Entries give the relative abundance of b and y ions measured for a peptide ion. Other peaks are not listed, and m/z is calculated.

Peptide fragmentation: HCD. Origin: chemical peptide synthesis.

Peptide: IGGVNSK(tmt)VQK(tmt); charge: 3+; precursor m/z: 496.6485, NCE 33
1. Masse 581.371, Int. 100 "y6++"
2. Masse 687.927, Int. 90 "y9++"
3. Masse 504.334, Int. 35 "y2+"
4. Masse 524.350, Int. 34 "y5++"
5. Masse 376.276, Int. 27 "y1+"
6. Masse 603.403, Int. 27 "y3+"
7. Masse 659.416, Int. 24 "y8++"
8. Masse 228.134, Int. 18 "b3+"
9. Masse 480.834, Int. 14 "y4++"
10. Masse 171.113, Int. 10 "b2+"
11. Masse 630.906, Int. 10 "y7++"
12. Masse 327.203, Int. 4 "b4+"
13. Masse 443.271, Int. 4 "b7++"
14. Masse 492.806, Int. 4 "b8++"

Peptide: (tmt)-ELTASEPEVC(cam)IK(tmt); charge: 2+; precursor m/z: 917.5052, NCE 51
1. Masse 359.213, Int. 100 "b1+"
2. Masse 472.297, Int. 38 "b2+"
3. Masse 573.345, Int. 35 "b3+"
4. Masse 376.276, Int. 18 "y1+"
5. Masse 644.382, Int. 16 "b4+"
6. Masse 731.414, Int. 10 "b5+"
7. Masse 489.360, Int. 5 "y2+"
8. Masse 860.456, Int. 5 "b6+"
9. Masse 649.390, Int. 4 "y3+"
10. Masse 748.459, Int. 2 "y4+"
11. Masse 957.509, Int. 1 "b7+"

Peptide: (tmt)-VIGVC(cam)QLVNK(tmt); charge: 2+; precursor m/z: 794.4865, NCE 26
1. Masse 329.239, Int. 100 "b1+"
2. Masse 1259.734, Int. 86 "y9+"
3. Masse 1146.650, Int. 85 "y8+"
4. Masse 442.323, Int. 78 "b2+"
5. Masse 490.319, Int. 68 "y2+"
6. Masse 990.560, Int. 60 "y6+"
7. Masse 598.413, Int. 52 "b4+"
8. Masse 1098.654, Int. 41 "b8+"
9. Masse 589.387, Int. 40 "y3+"
10. Masse 999.586, Int. 33 "b7+"
11. Masse 376.276, Int. 30 "y1+"
12. Masse 499.344, Int. 30 "b3+"
13. Masse 702.471, Int. 24 "y4+"
14. Masse 886.502, Int. 24 "b6+"
15. Masse 830.530, Int. 20 "y5+"
16. Masse 758.443, Int. 17 "b5+"
17. Masse 1212.697, Int. 15 "b9+"
18. Masse 630.371, Int. 14 "y9++"
19. Masse 1089.629, Int. 14 "y7+"

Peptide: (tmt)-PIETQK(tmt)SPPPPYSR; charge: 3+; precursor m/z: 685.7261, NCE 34
1. Masse 621.877, Int. 100 "b7++"
2. Masse 813.425, Int. 63 "y7+"
3. Masse 578.361, Int. 43 "b6++"
4. Masse 175.119, Int. 41 "y1+"
5. Masse 716.373, Int. 31 "y6+"
6. Masse 569.350, Int. 26 "b3+"
7. Masse 670.397, Int. 24 "b4+"
8. Masse 900.457, Int. 23 "y8+"
9. Masse 619.320, Int. 22 "y5+"
10. Masse 743.914, Int. 22 "y11++"
11. Masse 941.030, Int. 18 "b13++"
12. Masse 808.436, Int. 17 "y12++"
13. Masse 440.307, Int. 16 "b2+"
14. Masse 629.361, Int. 12 "y9++"
15. Masse 798.456, Int. 11 "b5+"
16. Masse 693.391, Int. 10 "y10++"
17. Masse 407.216, Int. 8 "y7++"
18. Masse 522.267, Int. 8 "y4+"
19. Masse 262.151, Int. 6 "y2+"
20. Masse 358.690, Int. 6 "y6++"
21. Masse 718.929, Int. 6 "b9++"
22. Masse 864.978, Int. 4 "y13++"
23. Masse 897.514, Int. 4 "b12++"

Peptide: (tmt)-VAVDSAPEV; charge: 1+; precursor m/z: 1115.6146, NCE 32
1. Masse 614.371, Int. 100 "b4+"
2. Masse 772.440, Int. 89 "b6+"
3. Masse 701.403, Int. 88 "b5+"
4. Masse 400.276, Int. 50 "b2+"
5. Masse 329.239, Int. 36 "b1+"
6. Masse 499.344, Int. 36 "b3+"
7. Masse 344.182, Int. 20 "y3+"
8. Masse 998.536, Int. 9 "b8+"
9. Masse 869.493, Int. 3 "b7+"
10. Masse 415.219, Int. 2 "y4+"

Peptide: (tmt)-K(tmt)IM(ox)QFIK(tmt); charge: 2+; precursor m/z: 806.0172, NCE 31
1. Masse 376.276, Int. 100 "y1+"
2. Masse 587.428, Int. 63 "b1+"
3. Masse 1235.759, Int. 38 "b6+"
4. Masse 700.512, Int. 29 "b2+"
5. Masse 489.360, Int. 23 "y2+"
6. Masse 1024.606, Int. 23 "y6+"
7. Masse 636.428, Int. 19 "y3+"
8. Masse 1122.675, Int. 19 "b5+"
9. Masse 618.383, Int. 17 "b6++"
10. Masse 911.522, Int. 16 "y5+"
11. Masse 764.487, Int. 14 "y4+"
12. Masse 561.841, Int. 8 "b5++"
13. Masse 975.606, Int. 6 "b4+"

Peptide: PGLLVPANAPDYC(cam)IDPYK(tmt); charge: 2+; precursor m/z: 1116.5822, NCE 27
1. Masse 480.318, Int. 100 "b5+"
2. Masse 381.250, Int. 95 "b4+"
3. Masse 636.392, Int. 91 "y3+"
4. Masse 876.927, Int. 51 "y13++"
5. Masse 268.166, Int. 42 "b3+"
6. Masse 1399.677, Int. 26 "y9+"
7. Masse 1752.846, Int. 21 "y13+"
8. Masse 833.488, Int. 15 "b9+"
9. Masse 751.419, Int. 14 "y4+"
10. Masse 376.276, Int. 11 "y1+"
11. Masse 926.461, Int. 9 "y14++"
12. Masse 155.081, Int. 8 "b2+"
13. Masse 1187.597, Int. 8 "y7+"
14. Masse 1024.533, Int. 6 "y6+"
15. Masse 1470.714, Int. 6 "y10+"
16. Masse 762.451, Int. 5 "b8+"
17. Masse 577.371, Int. 4 "b6+"
18. Masse 648.408, Int. 4 "b7+"
19. Masse 864.503, Int. 4 "y5+"
20. Masse 1596.773, Int. 4 "b15+"
21. Masse 700.342, Int. 3 "y9++"
22. Masse 735.860, Int. 2 "y10++"
23. Masse 1045.568, Int. 2 "b11+"
24. Masse 1584.757, Int. 2 "y11+"
25. Masse 1655.794, Int. 2 "y12+"
26. Masse 539.339, Int. 1 "y2+"
27. Masse 828.400, Int. 1 "y12++"

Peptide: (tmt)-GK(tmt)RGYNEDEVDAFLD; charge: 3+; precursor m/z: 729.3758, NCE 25
1. Masse 970.499, Int. 100 "b13++"
2. Masse 896.965, Int. 70 "b12++"
3. Masse 247.129, Int. 23 "y2+"
4. Masse 861.447, Int. 20 "b11++"
5. Masse 803.933, Int. 7 "b10++"
6. Masse 689.878, Int. 6 "b8++"
7. Masse 394.197, Int. 3 "y3+"
8. Masse 754.399, Int. 3 "b9++"
9. Masse 1027.041, Int. 1 "b14++"

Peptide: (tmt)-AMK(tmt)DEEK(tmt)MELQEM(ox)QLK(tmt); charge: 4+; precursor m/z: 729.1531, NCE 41
1. Masse 376.276, Int. 100 "y1+"
2. Masse 593.991, Int. 55 "b9+++"
3. Masse 489.360, Int. 52 "y2+"
4. Masse 452.770, Int. 45 "b4++"
5. Masse 890.483, Int. 30 "b9++"
6. Masse 584.665, Int. 29 "y10+++"
7. Masse 674.372, Int. 29 "b11+++"
8. Masse 617.418, Int. 27 "y3+"
9. Masse 301.207, Int. 22 "b1+"
10. Masse 631.686, Int. 17 "b10+++"
11. Masse 717.386, Int. 16 "b12+++"
12. Masse 904.533, Int. 12 "b4+"
13. Masse 1011.054, Int. 12 "b11++"
14. Masse 517.291, Int. 11 "b5++"
15. Masse 581.813, Int. 11 "b6++"
16. Masse 760.442, Int. 11 "b7++"
17. Masse 947.025, Int. 11 "b10++"
18. Masse 432.248, Int. 8 "b2+"
19. Masse 550.977, Int. 8 "b8+++"
20. Masse 825.962, Int. 8 "b8++"
21. Masse 1075.576, Int. 8 "b12++"
22. Masse 893.496, Int. 7 "y5+"
23. Masse 507.297, Int. 6 "b7+++"
24. Masse 1269.665, Int. 6 "b15++"
25. Masse 1162.618, Int. 5 "b6+"
26. Masse 1033.575, Int. 4 "b5+"
27. Masse 395.257, Int. 2 "b3++"

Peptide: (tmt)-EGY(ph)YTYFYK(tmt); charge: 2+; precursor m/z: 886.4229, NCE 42
1. Masse 376.276, Int. 100 "y1+"
2. Masse 359.213, Int. 84 "b1+"
3. Masse 539.339, Int. 70 "y2+"
4. Masse 416.234, Int. 61 "b2+"
5. Masse 659.264, Int. 55 "b3+"
6. Masse 686.407, Int. 46 "y3+"
7. Masse 822.327, Int. 27 "b4+"
8. Masse 849.471, Int. 21 "y4+"
9. Masse 923.375, Int. 16 "b5+"
10. Masse 950.518, Int. 15 "y5+"
11. Masse 1086.438, Int. 12 "b6+"
12. Masse 1233.507, Int. 8 "b7+"
13. Masse 1113.582, Int. 6 "y6+"
14. Masse 1413.633, Int. 3 "y8+"

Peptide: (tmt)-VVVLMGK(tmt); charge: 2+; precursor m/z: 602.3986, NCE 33
1. Masse 329.239, Int. 100 "b1+"
2. Masse 428.307, Int. 73 "b2+"
3. Masse 527.375, Int. 60 "b3+"
4. Masse 564.338, Int. 53 "y3+"
5. Masse 433.297, Int. 50 "y2+"
6. Masse 677.422, Int. 48 "y4+"
7. Masse 640.460, Int. 43 "b4+"
8. Masse 875.559, Int. 43 "y6+"
9. Masse 776.490, Int. 37 "y5+"
10. Masse 376.276, Int. 21 "y1+"
11. Masse 771.500, Int. 15 "b5+"
12. Masse 828.521, Int. 5 "b6+"

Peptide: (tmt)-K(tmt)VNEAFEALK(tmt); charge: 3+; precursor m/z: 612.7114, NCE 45
1. Masse 465.295, Int. 100 "b4++"
2. Masse 376.276, Int. 74 "y1+"
3. Masse 500.813, Int. 66 "b5++"
4. Masse 400.773, Int. 51 "b3++"
5. Masse 489.360, Int. 37 "y2+"
6. Masse 638.869, Int. 34 "b7++"
7. Masse 574.347, Int. 27 "b6++"
8. Masse 294.218, Int. 25 "b1++"
9. Masse 587.428, Int. 24 "b1+"
10. Masse 689.440, Int. 23 "y4+"
11. Masse 929.582, Int. 20 "b4+"
12. Masse 343.752, Int. 15 "b2++"
13. Masse 836.508, Int. 15 "y5+"
14. Masse 1000.619, Int. 15 "b5+"
15. Masse 800.539, Int. 13 "b3+"
16. Masse 907.545, Int. 9 "y6+"
17. Masse 1276.730, Int. 8 "b7+"
18. Masse 686.497, Int. 7 "b2+"
19. Masse 674.387, Int. 6 "b8++"
20. Masse 1147.688, Int. 6 "b6+"
21. Masse 1249.699, Int. 5 "y9+"
22. Masse 1150.631, Int. 4 "y8+"
23. Masse 1036.588, Int. 3 "y7+"
24. Masse 1347.767, Int. 2 "b8+"